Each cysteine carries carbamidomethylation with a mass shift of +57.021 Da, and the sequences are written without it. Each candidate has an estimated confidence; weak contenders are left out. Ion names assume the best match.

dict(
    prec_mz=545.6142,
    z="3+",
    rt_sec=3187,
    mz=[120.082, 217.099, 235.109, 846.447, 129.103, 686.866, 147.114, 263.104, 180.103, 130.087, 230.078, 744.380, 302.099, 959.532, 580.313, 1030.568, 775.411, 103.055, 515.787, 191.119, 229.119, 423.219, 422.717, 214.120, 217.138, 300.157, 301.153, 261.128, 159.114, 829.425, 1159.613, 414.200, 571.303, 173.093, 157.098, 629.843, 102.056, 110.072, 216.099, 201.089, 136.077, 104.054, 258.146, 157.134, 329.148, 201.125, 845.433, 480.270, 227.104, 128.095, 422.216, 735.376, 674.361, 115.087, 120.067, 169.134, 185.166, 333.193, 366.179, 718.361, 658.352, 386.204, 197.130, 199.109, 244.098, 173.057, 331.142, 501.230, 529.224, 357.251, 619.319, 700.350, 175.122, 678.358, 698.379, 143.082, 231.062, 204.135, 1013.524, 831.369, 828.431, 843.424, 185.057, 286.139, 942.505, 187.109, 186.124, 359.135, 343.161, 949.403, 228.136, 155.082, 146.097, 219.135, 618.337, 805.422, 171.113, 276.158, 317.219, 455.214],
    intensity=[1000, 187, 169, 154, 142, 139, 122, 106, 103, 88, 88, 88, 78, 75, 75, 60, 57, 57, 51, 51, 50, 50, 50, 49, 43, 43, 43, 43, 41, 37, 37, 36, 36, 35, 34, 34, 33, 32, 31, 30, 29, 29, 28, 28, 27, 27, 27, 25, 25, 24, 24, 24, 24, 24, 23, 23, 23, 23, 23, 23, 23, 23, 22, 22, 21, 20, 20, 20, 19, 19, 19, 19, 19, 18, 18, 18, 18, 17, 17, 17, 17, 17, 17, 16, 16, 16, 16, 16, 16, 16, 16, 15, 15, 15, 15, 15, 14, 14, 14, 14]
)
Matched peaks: y1 (147.114), y2 (276.158), y5 (674.361), y6 (775.411), y7 (846.447), y8 (959.532), y8++ (480.270), y9 (1030.568), y9++ (515.787), y10 (1159.613), y10++ (580.313), y11++ (629.843), y12++ (658.352), y13++ (686.866), y14++ (744.380), b2 (263.104), y1-H2O (129.103), y1-NH3 (130.087), y2-H2O (258.146), y4-NH3 (501.230), y7-H2O (828.431), y7-NH3 (829.425), y8-NH3 (942.505), y10-H2O++ (571.303), y13-NH3++ (678.358), y14-H2O++ (735.376), b4-H2O (359.135), a2 (235.109), internal AT-H2O (155.082), internal GV (157.098), internal DG (173.057), internal AT (173.093), internal EA (201.089), internal VE-CO (201.125), internal GGV (214.120), internal VE (229.119), internal DGG (230.078), internal GVE (286.139), internal VEA (300.157), internal DGGV (329.148), internal GGVE (343.161), Imm-E (102.056), Imm-F (120.082)
Peptide candidates:
#1 FDGGVEAIATRQNEK | 99%
Chemical formula: C69H111N21O25
Calculated monoisotopic mass: 1633.8060 Da
Precursor error: +9.0 ppm
Protein's organism: Homo sapiens
Neutral mass: 1633.821 Da
Residues whose order the peaks leave open: R11-N13

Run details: Sample: Homo sapiens. Sample details: method: Q Exactive, LC-MS/MS. Digested with trypsin. Which fragmentation method? HCD.